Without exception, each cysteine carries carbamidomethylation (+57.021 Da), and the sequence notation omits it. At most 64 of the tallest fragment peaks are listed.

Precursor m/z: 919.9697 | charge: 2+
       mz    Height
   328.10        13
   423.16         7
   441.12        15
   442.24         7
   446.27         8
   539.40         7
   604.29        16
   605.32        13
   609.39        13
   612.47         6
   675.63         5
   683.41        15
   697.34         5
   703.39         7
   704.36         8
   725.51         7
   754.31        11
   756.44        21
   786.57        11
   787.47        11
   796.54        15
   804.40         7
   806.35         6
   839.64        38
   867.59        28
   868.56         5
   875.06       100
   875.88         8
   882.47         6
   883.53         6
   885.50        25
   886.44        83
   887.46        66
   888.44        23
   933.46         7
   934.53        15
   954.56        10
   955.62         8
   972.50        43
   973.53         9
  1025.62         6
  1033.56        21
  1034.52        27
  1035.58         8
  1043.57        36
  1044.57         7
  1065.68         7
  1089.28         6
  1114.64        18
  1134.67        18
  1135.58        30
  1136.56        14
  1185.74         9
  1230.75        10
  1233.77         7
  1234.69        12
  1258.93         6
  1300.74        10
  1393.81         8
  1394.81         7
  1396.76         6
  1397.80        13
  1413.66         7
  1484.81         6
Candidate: AVAIAIDAAASEFYNGQK
Assignment confidence: high, 99%
PTMs: none
Calculated mass: 1837.9210 Da
Cleavages seen: 11 of 17
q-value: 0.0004
Measured neutral mass: 1837.925 Da
Cleavage: one end was not made by the enzyme
Order not shown by the fragments: A1-I4, N15-K18
Marked peaks: 446.27 is y4; 609.39 is y5; 756.44 is y6; 885.50 is y7; 972.50 is y8; 1043.57 is y9; 1114.64 is y10; 1185.74 is y11; 1300.74 is y12; 1413.66 is y13; 1484.81 is y14; 539.40 is b6; 725.51 is b8; 796.54 is b9; 867.59 is b10; 1230.75 is b13; 1393.81 is b14; 1025.62 is y9-H2O; 1396.76 is y13-NH3; 1065.68 is b12-H2O; 954.56 is b11 or y8-H2O; 973.53 is y8 isotope; 1044.57 is y9 isotope; 1394.81 is b14 isotope

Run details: The study covers Mesomycoplasma hyopneumoniae 232 and Mycoplasma feriruminatoris. Experimental condition: strain: 232; material: cells; medium: Hayflick medium without glucose with 0.5% sodium pyruvate; time: 48 h growth. Protein digestion was performed with trypsin. Mass spectrometer LTQ Orbitrap Velos, fragmentation CID. Expect fragment mass errors of up to 0.5 m/z.